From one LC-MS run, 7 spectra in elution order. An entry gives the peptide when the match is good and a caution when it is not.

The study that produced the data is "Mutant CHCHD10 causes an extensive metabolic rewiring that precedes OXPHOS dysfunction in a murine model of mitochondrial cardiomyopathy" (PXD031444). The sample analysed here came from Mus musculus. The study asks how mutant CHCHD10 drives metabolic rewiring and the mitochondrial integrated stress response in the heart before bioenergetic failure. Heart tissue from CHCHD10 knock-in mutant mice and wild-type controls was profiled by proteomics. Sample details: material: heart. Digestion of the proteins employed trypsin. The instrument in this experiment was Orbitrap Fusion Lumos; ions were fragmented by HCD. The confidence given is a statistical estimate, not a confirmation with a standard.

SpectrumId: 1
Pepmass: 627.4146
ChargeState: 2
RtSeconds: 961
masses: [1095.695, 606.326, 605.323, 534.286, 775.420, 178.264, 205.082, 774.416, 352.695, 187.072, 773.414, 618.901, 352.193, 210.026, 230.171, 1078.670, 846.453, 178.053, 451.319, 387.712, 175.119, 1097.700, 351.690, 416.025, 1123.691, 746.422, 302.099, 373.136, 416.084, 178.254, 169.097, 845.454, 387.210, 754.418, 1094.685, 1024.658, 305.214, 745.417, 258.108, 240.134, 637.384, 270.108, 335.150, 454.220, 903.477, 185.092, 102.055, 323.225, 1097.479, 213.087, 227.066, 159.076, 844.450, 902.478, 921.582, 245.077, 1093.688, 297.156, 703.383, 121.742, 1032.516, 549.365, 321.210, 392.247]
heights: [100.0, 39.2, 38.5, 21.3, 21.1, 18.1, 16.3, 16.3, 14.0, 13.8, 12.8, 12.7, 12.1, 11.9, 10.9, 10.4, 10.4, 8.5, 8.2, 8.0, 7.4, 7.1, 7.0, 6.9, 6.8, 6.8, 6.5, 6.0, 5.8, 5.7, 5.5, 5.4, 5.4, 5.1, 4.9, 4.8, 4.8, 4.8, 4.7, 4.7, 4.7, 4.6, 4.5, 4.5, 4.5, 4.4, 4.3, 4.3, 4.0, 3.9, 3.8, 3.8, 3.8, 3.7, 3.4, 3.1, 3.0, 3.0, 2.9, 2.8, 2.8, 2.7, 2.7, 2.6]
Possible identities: not identified

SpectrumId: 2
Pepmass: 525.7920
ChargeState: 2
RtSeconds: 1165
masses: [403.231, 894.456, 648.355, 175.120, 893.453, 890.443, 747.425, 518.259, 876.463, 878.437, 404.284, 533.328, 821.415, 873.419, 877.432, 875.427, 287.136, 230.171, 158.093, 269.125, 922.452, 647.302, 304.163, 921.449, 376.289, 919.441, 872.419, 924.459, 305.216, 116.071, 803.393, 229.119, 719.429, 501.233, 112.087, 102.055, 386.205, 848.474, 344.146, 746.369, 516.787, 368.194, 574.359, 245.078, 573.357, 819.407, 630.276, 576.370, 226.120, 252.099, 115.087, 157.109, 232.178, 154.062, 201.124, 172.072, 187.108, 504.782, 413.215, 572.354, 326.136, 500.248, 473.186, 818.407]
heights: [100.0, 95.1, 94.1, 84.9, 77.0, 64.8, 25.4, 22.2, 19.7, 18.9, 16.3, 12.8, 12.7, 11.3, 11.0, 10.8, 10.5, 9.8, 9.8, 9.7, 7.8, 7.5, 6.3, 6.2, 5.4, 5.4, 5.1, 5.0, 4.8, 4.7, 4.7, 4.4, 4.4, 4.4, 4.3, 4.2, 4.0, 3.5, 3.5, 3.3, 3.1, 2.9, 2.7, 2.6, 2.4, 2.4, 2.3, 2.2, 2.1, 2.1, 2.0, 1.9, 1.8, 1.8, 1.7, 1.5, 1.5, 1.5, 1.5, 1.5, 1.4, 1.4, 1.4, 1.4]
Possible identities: none found

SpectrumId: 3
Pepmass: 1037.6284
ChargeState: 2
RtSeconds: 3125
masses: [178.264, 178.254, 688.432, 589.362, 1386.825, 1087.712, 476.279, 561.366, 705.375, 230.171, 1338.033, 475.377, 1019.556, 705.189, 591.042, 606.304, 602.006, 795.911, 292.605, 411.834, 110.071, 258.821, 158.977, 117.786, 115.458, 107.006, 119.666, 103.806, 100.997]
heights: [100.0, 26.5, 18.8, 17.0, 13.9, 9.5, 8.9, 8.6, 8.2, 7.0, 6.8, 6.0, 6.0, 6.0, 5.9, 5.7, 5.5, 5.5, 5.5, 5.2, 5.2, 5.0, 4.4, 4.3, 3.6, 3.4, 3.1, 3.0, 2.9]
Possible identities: {"(tmtpro)-GNLVPSDGK(tmtpro)FK(tmtpro)": 0.85}
Fragment annotation:
476.279 b_2
561.366 a_3
589.362 b_3
688.432 b_4
1087.712 y_4
1386.825 y_7

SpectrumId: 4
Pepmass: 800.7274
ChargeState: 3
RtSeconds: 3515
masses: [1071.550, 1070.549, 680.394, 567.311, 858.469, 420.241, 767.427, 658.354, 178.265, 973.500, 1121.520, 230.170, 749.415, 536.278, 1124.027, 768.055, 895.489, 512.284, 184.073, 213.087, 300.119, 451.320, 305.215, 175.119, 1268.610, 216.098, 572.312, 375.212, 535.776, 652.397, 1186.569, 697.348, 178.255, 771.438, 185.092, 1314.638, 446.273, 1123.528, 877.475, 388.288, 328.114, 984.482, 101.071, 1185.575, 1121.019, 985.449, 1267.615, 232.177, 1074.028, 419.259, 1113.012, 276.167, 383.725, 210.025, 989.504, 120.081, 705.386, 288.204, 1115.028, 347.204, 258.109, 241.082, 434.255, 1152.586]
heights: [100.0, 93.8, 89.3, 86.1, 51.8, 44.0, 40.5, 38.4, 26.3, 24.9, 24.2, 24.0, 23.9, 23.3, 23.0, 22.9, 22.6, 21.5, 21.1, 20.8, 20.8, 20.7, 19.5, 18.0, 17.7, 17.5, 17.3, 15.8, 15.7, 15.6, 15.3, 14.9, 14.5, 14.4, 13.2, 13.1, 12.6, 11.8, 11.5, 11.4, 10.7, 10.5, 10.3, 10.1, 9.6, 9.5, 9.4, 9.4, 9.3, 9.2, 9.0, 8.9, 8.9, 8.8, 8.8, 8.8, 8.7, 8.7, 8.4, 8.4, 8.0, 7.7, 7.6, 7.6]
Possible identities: no peptide assigned

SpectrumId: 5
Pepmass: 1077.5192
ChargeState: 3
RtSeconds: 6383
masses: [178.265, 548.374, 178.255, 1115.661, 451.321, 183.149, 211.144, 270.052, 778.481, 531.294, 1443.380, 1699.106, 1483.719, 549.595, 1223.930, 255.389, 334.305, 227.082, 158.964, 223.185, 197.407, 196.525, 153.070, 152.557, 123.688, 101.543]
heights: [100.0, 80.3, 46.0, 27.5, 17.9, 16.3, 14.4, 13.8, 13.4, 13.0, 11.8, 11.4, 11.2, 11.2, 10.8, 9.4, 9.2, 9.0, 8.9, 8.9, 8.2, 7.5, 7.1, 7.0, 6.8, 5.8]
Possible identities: no peptide assigned

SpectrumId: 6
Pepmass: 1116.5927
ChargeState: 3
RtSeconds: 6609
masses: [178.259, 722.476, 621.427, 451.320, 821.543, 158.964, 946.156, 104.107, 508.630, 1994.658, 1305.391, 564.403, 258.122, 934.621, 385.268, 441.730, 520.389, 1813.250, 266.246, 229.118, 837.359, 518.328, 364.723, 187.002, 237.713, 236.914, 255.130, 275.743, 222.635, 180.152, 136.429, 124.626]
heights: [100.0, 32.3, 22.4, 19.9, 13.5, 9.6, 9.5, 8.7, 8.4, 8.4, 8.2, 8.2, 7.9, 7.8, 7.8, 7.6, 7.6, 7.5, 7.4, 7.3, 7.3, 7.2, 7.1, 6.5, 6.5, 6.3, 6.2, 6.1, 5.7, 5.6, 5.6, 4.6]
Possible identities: not identified

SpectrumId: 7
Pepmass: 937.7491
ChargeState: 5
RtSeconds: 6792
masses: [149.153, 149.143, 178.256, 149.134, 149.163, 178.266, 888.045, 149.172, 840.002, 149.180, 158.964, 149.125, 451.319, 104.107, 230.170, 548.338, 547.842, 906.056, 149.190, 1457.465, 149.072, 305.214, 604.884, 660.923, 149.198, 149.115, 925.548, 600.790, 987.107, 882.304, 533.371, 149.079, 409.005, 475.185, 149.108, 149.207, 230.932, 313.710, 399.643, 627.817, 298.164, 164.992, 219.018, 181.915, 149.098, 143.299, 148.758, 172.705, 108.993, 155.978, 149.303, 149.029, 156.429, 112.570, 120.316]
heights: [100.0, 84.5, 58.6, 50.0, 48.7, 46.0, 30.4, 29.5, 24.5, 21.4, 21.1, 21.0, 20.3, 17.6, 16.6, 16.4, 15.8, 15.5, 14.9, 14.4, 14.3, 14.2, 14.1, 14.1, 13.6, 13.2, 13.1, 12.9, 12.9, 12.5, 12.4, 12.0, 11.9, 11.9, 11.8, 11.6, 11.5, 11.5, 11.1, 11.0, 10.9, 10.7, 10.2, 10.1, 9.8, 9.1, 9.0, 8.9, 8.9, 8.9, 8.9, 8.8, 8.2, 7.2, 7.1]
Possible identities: no confident match